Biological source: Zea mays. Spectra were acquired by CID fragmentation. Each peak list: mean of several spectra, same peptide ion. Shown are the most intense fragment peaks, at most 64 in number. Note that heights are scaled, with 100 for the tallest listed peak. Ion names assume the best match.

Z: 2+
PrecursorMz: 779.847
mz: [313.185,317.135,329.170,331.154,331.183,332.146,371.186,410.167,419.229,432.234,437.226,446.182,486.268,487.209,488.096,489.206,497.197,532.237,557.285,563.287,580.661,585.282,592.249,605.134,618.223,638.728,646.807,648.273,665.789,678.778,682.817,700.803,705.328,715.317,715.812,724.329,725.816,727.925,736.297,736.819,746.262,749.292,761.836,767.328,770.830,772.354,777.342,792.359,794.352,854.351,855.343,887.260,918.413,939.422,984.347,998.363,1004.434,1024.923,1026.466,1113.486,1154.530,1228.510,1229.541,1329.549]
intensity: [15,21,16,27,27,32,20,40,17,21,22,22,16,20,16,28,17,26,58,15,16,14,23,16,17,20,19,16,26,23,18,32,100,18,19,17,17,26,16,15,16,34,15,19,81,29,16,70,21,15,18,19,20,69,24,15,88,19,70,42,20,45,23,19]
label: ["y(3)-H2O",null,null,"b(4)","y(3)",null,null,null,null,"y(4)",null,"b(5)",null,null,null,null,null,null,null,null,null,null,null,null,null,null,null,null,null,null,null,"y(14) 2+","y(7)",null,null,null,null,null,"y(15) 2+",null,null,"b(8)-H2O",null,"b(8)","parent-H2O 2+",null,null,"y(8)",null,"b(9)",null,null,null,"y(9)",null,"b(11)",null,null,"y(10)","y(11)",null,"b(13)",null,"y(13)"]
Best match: SAATDSSFSSGETPSK, 99%
Mods: none; Elemental formula: C63H99N17O29; Calculated mass: 1557.6795 Da; Bond coverage: 12 of 15; Residues the ladder does not order: S10-G11, P14-K16